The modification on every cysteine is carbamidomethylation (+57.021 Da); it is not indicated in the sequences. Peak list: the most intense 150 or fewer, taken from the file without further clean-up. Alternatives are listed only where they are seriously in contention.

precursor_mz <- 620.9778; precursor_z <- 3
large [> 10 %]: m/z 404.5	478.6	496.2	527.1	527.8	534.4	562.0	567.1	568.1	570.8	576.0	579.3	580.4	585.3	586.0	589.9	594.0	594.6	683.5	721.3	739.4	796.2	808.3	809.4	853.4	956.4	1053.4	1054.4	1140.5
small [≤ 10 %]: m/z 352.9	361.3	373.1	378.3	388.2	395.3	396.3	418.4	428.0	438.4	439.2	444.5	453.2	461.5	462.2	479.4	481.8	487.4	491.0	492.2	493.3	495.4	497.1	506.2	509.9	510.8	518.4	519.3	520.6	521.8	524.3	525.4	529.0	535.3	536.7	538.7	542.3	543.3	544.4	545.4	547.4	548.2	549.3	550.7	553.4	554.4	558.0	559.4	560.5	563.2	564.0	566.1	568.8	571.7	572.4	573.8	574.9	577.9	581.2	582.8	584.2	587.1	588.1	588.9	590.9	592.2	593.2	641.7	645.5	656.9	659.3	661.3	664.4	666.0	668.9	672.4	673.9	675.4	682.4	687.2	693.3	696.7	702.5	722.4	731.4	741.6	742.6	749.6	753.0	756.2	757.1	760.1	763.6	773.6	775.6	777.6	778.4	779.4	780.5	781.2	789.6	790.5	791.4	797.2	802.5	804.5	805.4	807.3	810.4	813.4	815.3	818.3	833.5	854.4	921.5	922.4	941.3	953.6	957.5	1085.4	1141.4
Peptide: SR(+10)QNPQSPPQDSSVTSK(+8)
Estimated confidence: 99%
Formula: C62[13C]12H123N19[15N]6O30 | Calculated mass: 1859.9092 Da | Share of listed intensity explained: 28% | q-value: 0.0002 | Source protein: Protein deacetylase HDAC6 (HDAC6, Q9UBN7) | Location: 16-32 | Measured neutral mass: 1859.912 Da
Assigned peaks: 404.5 -> b7++, 478.6 -> y9++, 496.2 -> b4, 497.1 -> b4 M+1, 527.1 -> y10++, 570.8 -> y11++, 683.5 -> y13++, 721.3 -> b6, 722.4 -> b6 M+1, 731.4 -> y7, 804.5 -> y15++, 808.3 -> b7, 809.4 -> b7 M+1, 956.4 -> y9, 957.5 -> y9 M+1, 1053.4 -> y10, 1054.4 -> y10 M+1, 1140.5 -> y11, 1141.4 -> y11 M+1

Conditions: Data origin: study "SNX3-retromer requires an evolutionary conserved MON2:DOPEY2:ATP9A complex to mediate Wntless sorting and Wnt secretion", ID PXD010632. Derived from Homo sapiens. Recorded for this sample: strain: RPE-1; material: cell lysate; extract: GFP nanotrap immunoprecipitation; silac channels: GFP (light), GFP-SNX3 (medium), GFP-SNX12 (heavy). The digesting enzyme was trypsin. Instrument: LTQ Orbitrap Velos, CID. Fragment m/z values are accurate only to about 0.5.